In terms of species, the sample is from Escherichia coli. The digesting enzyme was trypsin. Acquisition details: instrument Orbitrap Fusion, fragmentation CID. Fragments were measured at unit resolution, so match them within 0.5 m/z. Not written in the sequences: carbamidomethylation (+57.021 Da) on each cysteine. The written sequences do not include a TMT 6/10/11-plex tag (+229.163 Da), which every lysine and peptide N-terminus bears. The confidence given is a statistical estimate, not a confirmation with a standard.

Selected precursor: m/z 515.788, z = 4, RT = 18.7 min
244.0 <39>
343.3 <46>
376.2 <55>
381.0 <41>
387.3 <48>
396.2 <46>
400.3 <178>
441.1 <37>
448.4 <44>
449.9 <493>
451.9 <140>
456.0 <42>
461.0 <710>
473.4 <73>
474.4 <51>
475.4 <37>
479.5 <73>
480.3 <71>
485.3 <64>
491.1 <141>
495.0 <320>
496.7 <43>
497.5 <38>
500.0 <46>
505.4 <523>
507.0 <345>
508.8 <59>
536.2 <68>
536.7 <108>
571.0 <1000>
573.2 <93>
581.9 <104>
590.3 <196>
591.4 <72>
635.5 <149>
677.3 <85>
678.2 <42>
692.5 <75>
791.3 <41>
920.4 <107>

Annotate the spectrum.
y(1) (376.2) | y(5)^2 (400.3) | b(2) (448.4) | y(6)^2 (449.9) | b(7)-18^2 (451.9) | b(7)^2 (461.0) | y(11)^3 (491.1) | y(7)-18^2 (505.4) | y(8)^2 (571.0) | b(9)^2 (581.9) | b(4) (590.3) | b(4) iso1 (591.4) | y(9)^2 (635.5) | b(5) (677.3) | b(5) iso1 (678.2) | y(10)^2 (692.5) | b(6) (791.3) | b(7) (920.4)

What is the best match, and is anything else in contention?
AFAASNELEVNATHK, secure, 99%

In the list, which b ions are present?
b2, b4, b5, b6, b7 and b9.

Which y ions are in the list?
y1, y5, y6, y8, y9, y10 and y11.